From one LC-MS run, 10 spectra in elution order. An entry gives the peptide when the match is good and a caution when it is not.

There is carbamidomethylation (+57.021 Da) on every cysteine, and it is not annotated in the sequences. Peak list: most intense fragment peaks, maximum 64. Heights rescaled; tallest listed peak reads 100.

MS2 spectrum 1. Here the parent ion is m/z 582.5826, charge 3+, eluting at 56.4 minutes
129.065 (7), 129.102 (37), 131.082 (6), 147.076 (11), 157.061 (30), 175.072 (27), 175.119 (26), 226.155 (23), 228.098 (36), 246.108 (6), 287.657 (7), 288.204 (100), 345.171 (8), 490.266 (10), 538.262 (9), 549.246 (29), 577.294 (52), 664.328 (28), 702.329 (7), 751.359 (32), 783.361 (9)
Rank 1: SSAPKGDS(ph)ANSSSSDIR (prob. 80%) or SS(ph)APKGDSANSSSSDIR (prob. 10%) or S(ph)SAPKGDSANSSSSDIR (prob. 5%)
The fragments leave the site open.
What each peak is for the leading candidate:
  288.204 y2
  577.294 y5
  228.098 b3-18
  751.359 y7
  157.061 b2-18
  664.328 y6
  175.072 b2
  175.119 y1
  226.155 int(PK)
  147.076 a2
  490.266 y4
  783.361 b9-98
  246.108 b3

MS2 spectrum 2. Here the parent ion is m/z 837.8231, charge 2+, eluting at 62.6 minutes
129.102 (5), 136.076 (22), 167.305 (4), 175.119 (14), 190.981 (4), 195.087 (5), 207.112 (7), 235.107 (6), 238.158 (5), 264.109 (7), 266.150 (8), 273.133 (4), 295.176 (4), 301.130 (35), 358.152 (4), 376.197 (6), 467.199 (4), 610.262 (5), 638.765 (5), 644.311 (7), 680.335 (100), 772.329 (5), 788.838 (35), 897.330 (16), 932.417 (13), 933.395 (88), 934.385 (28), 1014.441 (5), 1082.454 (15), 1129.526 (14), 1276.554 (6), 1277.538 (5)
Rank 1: YHGHSMS(ph)DPGTSYR (prob. 50%) or YHGHS(ph)MSDPGTSYR (prob. 40%)
The fragments leave the site open.
What each peak is for the leading candidate:
  680.335 y6
  301.130 b2
  788.838 parent-98^2
  136.076 Imm-Y
  897.330 b8-98
  1082.454 y10-98
  175.119 y1
  1276.554 y12-98
  638.765 y12-98^2
  195.087 int(HG)
  610.262 y11-98^2
  273.133 a2
  358.152 b3

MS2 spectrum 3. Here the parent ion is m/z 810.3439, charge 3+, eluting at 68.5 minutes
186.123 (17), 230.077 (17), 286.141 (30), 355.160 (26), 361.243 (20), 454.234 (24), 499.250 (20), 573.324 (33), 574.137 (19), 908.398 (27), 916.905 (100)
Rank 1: LGDNVDS(ph)DEEDSEDKKPDTLK (prob. 55%) or LGDNVDSDEEDS(ph)EDKKPDTLK (prob. 30%)
The fragments leave the site open.
What each peak is for the leading candidate:
  916.905 y16-98^2
  573.324 y5
  286.141 b3
  908.398 y15^2
  499.250 b5
  361.243 y3
  230.077 int(DN)

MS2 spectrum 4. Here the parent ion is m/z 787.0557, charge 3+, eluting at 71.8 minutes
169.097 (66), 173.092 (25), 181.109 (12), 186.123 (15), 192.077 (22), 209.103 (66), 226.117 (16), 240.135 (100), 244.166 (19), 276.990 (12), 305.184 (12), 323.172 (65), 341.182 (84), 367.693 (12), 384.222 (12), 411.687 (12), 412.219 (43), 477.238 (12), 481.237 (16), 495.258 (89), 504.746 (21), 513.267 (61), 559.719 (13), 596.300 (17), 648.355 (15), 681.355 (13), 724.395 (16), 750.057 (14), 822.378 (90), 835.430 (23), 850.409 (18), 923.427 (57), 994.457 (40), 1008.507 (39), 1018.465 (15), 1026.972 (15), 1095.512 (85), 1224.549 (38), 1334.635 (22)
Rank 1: ATPAATPAATATPAATATPAATGT(ph)PK (prob. 80%) or ATPAATPAATATPAATATPAAT(ph)GTPK (prob. 10%)
The fragments leave the site open.
What each peak is for the leading candidate:
  240.135 int(PAA)
  822.378 y8
  495.258 b6-18
  1095.512 y11
  341.182 b4
  169.097 int(PA)
  323.172 b4-18
  513.267 b6
  923.427 y9
  412.219 b5
  994.457 y10
  173.092 b2
  835.430 b10-18
  1334.635 y14
  244.166 y2
  724.395 y8-98
  681.355 b8
  411.687 y8^2
  384.222 y4-98

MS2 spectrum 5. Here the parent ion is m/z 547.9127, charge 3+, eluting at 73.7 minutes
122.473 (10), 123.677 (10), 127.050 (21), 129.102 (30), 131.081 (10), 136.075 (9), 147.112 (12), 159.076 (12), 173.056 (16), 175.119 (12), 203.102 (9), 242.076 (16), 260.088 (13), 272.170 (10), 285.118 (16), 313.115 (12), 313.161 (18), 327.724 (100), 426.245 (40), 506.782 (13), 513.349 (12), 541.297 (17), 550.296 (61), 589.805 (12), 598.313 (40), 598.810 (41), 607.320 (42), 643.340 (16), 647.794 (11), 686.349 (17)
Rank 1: GDSANSS(ph)SSDIRIPR (prob. 45%) or GDSANSSS(ph)SDIRIPR (prob. 30%) or GDSANSSSS(ph)DIRIPR (prob. 20%)
The fragments leave the site open.
What each peak is for the leading candidate:
  327.724 y5^2
  550.296 y10-98^2
  607.320 y11-98^2
  686.349 y13-98^2
  173.056 b2
  242.076 b3-18
  506.782 y9-98^2
  260.088 b3
  313.115 b4-18
  159.076 int(SA)
  175.119 y1
  647.794 y11-17^2
  131.081 int(SA-28)
  272.170 y2

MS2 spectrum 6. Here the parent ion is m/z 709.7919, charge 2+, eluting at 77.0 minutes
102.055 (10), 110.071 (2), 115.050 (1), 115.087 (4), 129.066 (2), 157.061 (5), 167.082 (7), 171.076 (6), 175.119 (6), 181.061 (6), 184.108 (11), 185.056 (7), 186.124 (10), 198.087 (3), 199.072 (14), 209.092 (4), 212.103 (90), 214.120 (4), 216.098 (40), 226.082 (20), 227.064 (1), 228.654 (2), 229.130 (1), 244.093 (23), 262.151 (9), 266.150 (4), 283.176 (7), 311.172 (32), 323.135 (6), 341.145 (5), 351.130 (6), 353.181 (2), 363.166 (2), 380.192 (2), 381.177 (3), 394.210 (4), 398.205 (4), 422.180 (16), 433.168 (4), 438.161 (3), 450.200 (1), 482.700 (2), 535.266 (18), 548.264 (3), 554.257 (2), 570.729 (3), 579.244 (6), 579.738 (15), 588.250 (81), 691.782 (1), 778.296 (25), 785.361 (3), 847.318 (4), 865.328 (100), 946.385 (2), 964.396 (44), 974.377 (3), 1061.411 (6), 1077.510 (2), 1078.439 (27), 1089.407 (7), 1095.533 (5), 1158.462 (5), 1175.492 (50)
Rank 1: NEPNVSY(ph)ICSR (prob. 99%)
What each peak is:
  865.328 y6
  212.103 int(PN)
  588.250 y9^2
  1175.492 y9
  964.396 y7
  216.098 a2
  311.172 int(PNV)
  1078.439 y8
  778.296 y5
  244.093 b2
  226.082 b2-18
  535.266 y4
  422.180 y3
  579.738 y9-17^2
  184.108 int(PN-28)
  102.055 Imm-E
  186.124 int(NV-28)
  262.151 y2
  175.119 y1
  323.135 b3-18
  579.244 y9-18^2
  1061.411 y8-17
  1158.462 y9-17
  341.145 b3
  433.168 y6^2
  398.205 int(PNVS)
  847.318 y6-18
  214.120 int(NV)
  438.161 b4-17
  554.257 b5
  482.700 y7^2
  946.385 y7-18
  227.064 b2-17

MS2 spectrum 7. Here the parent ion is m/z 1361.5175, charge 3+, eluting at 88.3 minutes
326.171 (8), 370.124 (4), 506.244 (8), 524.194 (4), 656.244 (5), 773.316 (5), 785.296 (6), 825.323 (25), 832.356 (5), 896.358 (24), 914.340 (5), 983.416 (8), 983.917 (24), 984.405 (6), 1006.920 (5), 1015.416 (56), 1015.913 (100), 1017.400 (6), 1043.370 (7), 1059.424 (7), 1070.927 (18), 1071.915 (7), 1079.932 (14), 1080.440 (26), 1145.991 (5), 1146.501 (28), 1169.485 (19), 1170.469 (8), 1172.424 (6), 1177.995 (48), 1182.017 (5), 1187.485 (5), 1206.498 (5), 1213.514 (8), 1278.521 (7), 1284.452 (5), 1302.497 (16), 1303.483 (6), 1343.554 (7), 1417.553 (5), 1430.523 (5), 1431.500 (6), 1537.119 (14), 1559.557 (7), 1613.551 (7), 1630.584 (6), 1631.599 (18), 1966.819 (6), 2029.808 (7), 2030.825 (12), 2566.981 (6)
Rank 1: DQLS(ph)DDEEEEEEEAPVEPEEEKDDQYAGM(ox)DEETK (prob. 99%)
What each peak is:
  1015.913 y17^2 M+1
  1015.416 y17^2
  1177.995 y20^2
  1080.440 y18^2 M+1
  825.323 y7
  896.358 y8
  1169.485 y10-18
  1070.927 y18-18^2
  1302.497 y11
  1079.932 y18^2
  2030.825 y17 M+1
  1213.514 y21^2
  506.244 y4
  326.171 int(PVE)
  983.416 y17-64^2
  1170.469 y10-17
  1059.424 y9
  1043.370 b9-98
  2029.808 y17
  1559.557 b13-98
  1172.424 b10-98
  785.296 b7-98
  1630.584 b14-98
  914.340 b8-98
  1417.553 y12
  1430.523 b12-98
  1145.991 y20-64^2
  1187.485 y10
  656.244 b6-98
  773.316 y13^2

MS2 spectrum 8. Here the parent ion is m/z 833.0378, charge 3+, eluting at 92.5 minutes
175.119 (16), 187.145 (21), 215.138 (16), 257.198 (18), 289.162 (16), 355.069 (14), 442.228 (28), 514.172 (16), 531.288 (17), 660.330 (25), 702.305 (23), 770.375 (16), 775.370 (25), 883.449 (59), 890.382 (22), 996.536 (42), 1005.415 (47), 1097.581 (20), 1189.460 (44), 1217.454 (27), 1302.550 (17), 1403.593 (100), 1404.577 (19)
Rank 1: KKPADDDIITLS(ph)DDDDEELNR (prob. 99%)
What each peak is:
  1403.593 y12-98
  883.449 b8
  1005.415 y8
  1189.460 y10-98
  996.536 b9
  442.228 b8^2
  775.370 y6
  660.330 y5
  702.305 y12-98^2
  890.382 y7
  187.145 int(IT-28)
  1097.581 b10
  257.198 b2
  1302.550 y11-98
  531.288 y4
  215.138 int(IT)
  289.162 y2
  770.375 b7
  175.119 y1

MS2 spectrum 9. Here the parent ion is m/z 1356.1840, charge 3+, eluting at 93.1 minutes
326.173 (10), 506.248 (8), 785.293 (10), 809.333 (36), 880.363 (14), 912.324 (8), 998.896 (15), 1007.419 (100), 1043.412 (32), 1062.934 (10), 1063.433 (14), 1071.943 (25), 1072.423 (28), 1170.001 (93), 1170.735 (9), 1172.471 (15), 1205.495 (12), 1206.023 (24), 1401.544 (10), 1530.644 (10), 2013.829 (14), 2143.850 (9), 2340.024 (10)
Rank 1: DQLS(ph)DDEEEEEEEAPVEPEEEKDDQYAGMDEETK (prob. 90%)
What each peak is:
  1007.419 y17^2
  1170.001 y20^2
  809.333 y7
  1071.943 y18^2
  998.896 y17-17^2
  1063.433 y18-17^2
  880.363 y8
  2013.829 y17
  1062.934 y18-18^2
  326.173 int(PVE)
  785.293 b7-98
  1401.544 y12
  506.248 y4

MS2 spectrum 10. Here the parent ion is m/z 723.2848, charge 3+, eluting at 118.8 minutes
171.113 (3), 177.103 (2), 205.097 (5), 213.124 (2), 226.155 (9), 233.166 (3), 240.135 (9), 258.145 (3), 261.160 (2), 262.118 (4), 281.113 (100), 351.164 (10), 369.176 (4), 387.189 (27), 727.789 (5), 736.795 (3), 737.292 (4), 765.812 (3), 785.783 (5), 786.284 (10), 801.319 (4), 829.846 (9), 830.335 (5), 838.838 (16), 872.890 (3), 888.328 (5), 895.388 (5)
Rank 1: KEEPKEES(ph)DDDMGFGLFD (prob. 90%)
What each peak is:
  281.113 y2
  387.189 b3
  838.838 b15-98^2
  240.135 b2-18
  226.155 int(PK)
  895.388 b16-98^2
  205.097 int(GF)
  785.783 b13^2
  369.176 b3-18
  262.118 int(GFG)
  737.292 b13-98^2 M+1
  233.166 int(LF-28)
  736.795 b13-98^2
  258.145 b2
  171.113 int(GL)
  177.103 int(GF-28)
  261.160 int(LF)

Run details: The sample material stems from Caenorhabditis elegans. The study asks how C. elegans encodes a learned salt concentration, and seeks neuronal targets of the kinase PKC-1. Neuron-specific proteins were biotinylated by pan-neuronal TurboID and enriched with streptavidin. Total and phosphopeptide profiles were then compared between pkc-1 loss-of-function mutants and worms expressing gain-of-function pkc-1 pan-neuronally, in triplicate. The sample: material: whole animals, neuronal proteins labelled by TurboID; genotype: pan-neuronal pkc-1(A160E) gain of function; pan-neuronal TurboID; time: young adult; extract: streptavidin-enriched proteins, phosphopeptides. Cleaved with trypsin. Run on Q Exactive HF, fragmented with HCD.